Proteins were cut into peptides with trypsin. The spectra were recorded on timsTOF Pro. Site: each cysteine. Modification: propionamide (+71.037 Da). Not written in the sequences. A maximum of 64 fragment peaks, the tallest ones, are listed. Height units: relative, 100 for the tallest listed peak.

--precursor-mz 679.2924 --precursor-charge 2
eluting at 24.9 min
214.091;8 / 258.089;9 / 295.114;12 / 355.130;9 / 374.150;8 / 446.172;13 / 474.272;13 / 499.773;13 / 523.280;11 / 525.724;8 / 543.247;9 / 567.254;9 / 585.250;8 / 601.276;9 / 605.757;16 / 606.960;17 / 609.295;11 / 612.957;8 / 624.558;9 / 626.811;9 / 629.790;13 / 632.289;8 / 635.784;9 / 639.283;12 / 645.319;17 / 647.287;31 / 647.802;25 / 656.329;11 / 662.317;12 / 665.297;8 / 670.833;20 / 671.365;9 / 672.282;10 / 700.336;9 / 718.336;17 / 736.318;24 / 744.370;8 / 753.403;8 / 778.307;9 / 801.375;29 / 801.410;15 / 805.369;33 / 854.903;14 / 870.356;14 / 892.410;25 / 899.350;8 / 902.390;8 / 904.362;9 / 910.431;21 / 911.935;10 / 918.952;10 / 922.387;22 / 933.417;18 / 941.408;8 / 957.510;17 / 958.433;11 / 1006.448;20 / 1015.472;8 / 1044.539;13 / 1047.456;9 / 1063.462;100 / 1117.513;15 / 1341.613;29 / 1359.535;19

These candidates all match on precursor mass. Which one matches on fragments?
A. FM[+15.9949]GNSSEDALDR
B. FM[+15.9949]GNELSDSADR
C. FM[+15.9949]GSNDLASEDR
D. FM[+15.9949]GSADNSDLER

The answer is A.

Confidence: 99%
Assigned peaks:
  295.114 b2
  474.272 y4
  605.757 y11++
  700.336 y6-H2O
  718.336 y6
  805.369 y7
  892.410 y8
  1006.448 y9
  1063.462 y10